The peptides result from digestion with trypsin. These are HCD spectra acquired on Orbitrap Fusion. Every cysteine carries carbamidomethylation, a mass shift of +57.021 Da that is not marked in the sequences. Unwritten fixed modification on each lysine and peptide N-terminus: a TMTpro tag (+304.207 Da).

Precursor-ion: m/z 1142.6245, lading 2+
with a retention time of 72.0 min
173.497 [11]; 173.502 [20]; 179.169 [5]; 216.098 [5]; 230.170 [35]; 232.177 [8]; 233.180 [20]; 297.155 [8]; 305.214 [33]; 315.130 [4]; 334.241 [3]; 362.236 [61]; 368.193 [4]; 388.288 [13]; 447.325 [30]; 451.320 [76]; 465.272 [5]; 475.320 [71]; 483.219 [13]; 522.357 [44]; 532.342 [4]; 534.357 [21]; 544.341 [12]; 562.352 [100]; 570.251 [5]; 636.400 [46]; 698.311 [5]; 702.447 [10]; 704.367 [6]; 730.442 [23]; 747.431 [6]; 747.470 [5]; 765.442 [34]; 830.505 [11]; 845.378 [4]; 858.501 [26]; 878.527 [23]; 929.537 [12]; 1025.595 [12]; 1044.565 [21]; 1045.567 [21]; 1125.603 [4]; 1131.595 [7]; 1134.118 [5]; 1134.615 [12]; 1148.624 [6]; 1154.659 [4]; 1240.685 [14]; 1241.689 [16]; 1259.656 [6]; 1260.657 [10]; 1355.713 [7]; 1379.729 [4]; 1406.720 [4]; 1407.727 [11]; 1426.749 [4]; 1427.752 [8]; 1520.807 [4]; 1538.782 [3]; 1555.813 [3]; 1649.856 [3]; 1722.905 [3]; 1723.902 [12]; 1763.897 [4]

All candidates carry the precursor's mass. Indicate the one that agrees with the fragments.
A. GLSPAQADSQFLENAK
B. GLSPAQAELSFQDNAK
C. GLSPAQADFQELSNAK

Pick A, GLSPAQADSQFLENAK. Matched b and y ions: 20 for A, 12 for B and 14 for C.

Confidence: 99%
Matched peaks:
216.098,int(SQ)
297.155,int(PAQ)
305.214,cleaved tag
315.130,int(QAD)
334.241,a1
362.236,b1
368.193,int(PAQA)
447.325,a2
451.320,y1
475.320,b2
483.219,int(PAQAD)
522.357,y2
534.357,a3
544.341,b3-H2O
562.352,b3
570.251,int(PAQADS)
636.400,y3
702.447,a5
730.442,b5
747.431,y4-H2O
765.442,y4
830.505,a6
858.501,b6
878.527,y5
929.537,b7
1025.595,y6
1044.565,b8
1045.567,b8 M+1
1131.595,b9
1134.118,parent-NH3²⁺
1134.615,parent-NH3²⁺ M+1
1240.685,y8
1241.689,y8 M+1
1259.656,b10
1355.713,y9
1406.720,b11
1426.749,y10
1722.905,y13